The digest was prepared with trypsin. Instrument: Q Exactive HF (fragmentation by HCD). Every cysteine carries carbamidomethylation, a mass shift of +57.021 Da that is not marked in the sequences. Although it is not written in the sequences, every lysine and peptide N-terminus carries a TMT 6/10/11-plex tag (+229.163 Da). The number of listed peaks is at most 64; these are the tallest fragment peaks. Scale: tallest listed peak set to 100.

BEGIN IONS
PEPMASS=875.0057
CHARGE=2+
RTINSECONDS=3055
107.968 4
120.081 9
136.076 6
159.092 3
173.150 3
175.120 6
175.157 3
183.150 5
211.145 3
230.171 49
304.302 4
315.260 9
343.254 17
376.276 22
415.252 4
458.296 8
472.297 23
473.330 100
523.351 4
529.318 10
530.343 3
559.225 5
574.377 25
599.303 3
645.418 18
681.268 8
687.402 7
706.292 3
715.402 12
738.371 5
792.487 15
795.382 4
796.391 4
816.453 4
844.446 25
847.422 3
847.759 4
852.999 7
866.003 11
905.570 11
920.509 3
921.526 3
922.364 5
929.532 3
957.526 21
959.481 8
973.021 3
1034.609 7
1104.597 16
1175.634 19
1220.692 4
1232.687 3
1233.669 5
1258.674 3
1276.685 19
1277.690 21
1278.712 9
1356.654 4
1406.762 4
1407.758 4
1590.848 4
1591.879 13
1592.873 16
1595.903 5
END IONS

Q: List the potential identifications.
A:
1. LEGWELFATPK, 99%

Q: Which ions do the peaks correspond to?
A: 376.28 (y1) | 473.33 (y2) | 574.38 (y3) | 645.42 (y4) | 792.49 (y5) | 905.57 (y6) | 1034.61 (y7) | 1220.69 (y8) | 1406.76 (y10) | 343.25 (b1) | 472.30 (b2) | 529.32 (b3) | 715.40 (b4) | 844.45 (b5) | 957.53 (b6) | 1104.60 (b7) | 1175.63 (b8) | 1276.69 (b9) | 1258.67 (b9-H2O) | 315.26 (a1) | 687.40 (a4) | 816.45 (a5) | 929.53 (a6) | 866.00 (prec-H2O++) | 120.08 (immonium F) | 159.09 (immonium W) | 230.17 (whole tag) | 1277.69 (b9 13C) | 1407.76 (y10 13C)

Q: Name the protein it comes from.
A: NADH dehydrogenase [ubiquinone] 1 alpha subcomplex subunit 11 (Ndufa11, Q80W89), residues 130 to 140.